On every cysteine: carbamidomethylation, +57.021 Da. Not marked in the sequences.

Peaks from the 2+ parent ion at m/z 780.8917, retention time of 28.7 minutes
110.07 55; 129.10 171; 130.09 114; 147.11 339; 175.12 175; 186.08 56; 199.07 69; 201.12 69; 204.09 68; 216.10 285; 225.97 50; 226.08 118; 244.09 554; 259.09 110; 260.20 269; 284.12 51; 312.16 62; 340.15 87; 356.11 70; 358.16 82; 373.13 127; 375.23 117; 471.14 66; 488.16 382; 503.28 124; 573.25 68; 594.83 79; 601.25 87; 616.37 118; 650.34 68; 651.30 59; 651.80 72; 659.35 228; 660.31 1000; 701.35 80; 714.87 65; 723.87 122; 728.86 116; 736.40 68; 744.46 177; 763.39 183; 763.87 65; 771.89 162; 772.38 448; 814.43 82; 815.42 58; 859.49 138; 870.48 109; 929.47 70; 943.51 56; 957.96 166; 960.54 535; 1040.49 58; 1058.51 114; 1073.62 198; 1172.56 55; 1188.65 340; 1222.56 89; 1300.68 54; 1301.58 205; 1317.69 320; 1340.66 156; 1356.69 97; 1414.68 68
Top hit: NEEDITDKLNEIK 99%
Elemental formula: C65H109N17O27
Monoisotopic mass: 1559.7679 Da
Precursor error: +0.6 ppm
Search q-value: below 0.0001
Measured neutral mass: 1559.769 Da
Stretches of unproven order: N10-E11
Ions assigned: [(129.10, "y1-H2O"), (130.09, "y1-NH3"), (147.11, "y1"), (216.10, "a2"), (226.08, "b2-H2O"), (244.09, "b2"), (259.09, "int EE"), (260.20, "y2"), (340.15, "int EDI-H2O"), (356.11, "b3-NH3"), (358.16, "int EDI"), (373.13, "b3"), (471.14, "b4-NH3"), (488.16, "b4"), (503.28, "y4"), (573.25, "a5"), (594.83, "y10^2"), (601.25, "b5"), (616.37, "y5"), (650.34, "y11-H2O^2"), (651.30, "b11^2"), (651.80, "b11^2 M+1"), (659.35, "y11^2"), (714.87, "y12-H2O^2"), (723.87, "y12^2"), (744.46, "y6"), (771.89, "parent-H2O^2"), (772.38, "parent-NH3^2"), (859.49, "y7"), (943.51, "y8-NH3"), (960.54, "y8"), (1040.49, "b9-H2O"), (1073.62, "y9"), (1188.65, "y10"), (1300.68, "y11-NH3"), (1301.58, "b11"), (1317.69, "y11"), (1414.68, "b12")]

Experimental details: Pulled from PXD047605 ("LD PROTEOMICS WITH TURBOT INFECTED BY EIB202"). The sample material stems from Scophthalmus maximus. Conditions of this sample: material: liver lipid droplets; time: 48 hours post-injection; treatment: PBS injection (control). Proteolysis: trypsin. Mass spectrometer: Q Exactive HF. Fragmentation method: HCD.